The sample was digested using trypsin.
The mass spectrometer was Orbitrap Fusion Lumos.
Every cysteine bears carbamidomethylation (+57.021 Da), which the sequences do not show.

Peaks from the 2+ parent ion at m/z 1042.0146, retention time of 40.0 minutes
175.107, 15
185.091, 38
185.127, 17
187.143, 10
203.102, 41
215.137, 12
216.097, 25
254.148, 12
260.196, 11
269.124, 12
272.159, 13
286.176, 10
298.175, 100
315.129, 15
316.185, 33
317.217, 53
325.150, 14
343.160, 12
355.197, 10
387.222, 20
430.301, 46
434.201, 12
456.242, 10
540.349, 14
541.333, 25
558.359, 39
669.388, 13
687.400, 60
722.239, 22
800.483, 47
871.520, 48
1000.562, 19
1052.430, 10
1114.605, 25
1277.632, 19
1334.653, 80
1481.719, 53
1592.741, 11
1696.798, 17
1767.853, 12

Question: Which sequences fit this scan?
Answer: TTIASQFGM[+31.9898]NEALEQLGIK [90%]

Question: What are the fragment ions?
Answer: 175.107: a(2) | 185.091: b(2)-H2O | 185.127: int IA | 187.143: int TI-CO | 203.102: b(2) | 215.137: int TI | 216.097: int SQ | 254.148: int IAS-H2O | 260.196: y(2) | 272.159: int IAS | 286.176: int TIA | 298.175: b(3)-H2O | 315.129: int NEA | 316.185: b(3) | 317.217: y(3) | 387.222: b(4) | 430.301: y(4) | 434.201: int ASQF | 456.242: b(5)-H2O | 541.333: y(5)-NH3 | 558.359: y(5) | 669.388: y(6)-H2O | 687.400: y(6) | 800.483: y(7) | 871.520: y(8) | 1000.562: y(9) | 1114.605: y(10) | 1277.632: y(11) | 1334.653: y(12) | 1481.719: y(13) | 1592.741: y(14)-NH3 | 1696.798: y(15) | 1767.853: y(16)